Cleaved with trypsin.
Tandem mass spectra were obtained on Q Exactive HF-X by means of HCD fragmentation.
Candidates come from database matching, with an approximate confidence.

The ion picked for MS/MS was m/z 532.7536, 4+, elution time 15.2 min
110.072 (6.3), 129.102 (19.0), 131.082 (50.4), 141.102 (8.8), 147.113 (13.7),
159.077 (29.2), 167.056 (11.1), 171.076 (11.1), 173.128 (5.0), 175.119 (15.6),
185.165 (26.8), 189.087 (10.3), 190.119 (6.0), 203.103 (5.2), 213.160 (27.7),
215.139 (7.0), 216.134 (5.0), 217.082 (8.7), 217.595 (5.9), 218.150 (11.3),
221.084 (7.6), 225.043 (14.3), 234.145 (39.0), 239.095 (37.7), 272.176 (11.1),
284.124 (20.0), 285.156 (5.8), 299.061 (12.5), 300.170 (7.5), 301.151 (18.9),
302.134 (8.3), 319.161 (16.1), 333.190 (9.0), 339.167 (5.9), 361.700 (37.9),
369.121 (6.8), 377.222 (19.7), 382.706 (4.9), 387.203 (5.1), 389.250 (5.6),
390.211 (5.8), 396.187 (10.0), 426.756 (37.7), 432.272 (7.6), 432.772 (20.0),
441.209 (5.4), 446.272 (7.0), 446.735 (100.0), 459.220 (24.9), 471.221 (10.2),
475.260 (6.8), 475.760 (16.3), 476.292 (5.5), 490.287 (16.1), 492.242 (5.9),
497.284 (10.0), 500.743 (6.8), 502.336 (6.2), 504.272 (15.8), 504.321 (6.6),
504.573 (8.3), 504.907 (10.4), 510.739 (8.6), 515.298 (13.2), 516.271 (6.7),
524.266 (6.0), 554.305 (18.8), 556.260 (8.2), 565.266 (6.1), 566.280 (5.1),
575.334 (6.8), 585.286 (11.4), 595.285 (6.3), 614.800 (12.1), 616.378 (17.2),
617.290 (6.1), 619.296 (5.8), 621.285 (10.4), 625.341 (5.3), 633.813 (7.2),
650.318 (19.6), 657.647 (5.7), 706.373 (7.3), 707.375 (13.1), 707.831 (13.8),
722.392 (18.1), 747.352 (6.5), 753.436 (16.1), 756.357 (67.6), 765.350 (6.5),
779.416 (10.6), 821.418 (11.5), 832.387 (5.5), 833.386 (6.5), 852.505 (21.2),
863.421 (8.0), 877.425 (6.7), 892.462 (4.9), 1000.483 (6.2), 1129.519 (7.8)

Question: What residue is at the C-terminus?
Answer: Arginine, i.e. R.

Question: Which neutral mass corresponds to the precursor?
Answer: (m/z − 1.00728) × 4 = 2126.985 Da.

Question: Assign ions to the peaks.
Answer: y12 2+ (756.357), a2 (131.082), b2 (159.077), int(SEK(gg)) (459.220), int(PDA) (284.124), y10 2+ (650.318), y1 (175.119), y11 2+ (707.831), y9 2+ (614.800), y13 3+ (585.286), y12 3+ isotope (504.907), y5 (621.285), y12 3+ (504.573), y6 (863.421), y8 (1129.519), y7 2+ (500.743), y13 2+ (877.425), y12-H2O 2+ (747.352), immonium H (110.072), y7 (1000.483), b5 (617.290), y8 2+ (565.266), y4 (492.242), int(SEK(gg)-H2O) (441.209)

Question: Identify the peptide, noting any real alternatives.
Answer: SASEK(gg)PDAVEHK(gg)ETSER
How sure: high

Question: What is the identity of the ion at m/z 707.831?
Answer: You are looking at y11 2+ at m/z 707.831, which corresponds to the last 11 residues (DAVEHKETSER), charge 2+.

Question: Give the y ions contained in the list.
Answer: y1, y4, y5, y6, y7, y8, y9, y10, y11, y12 and y13.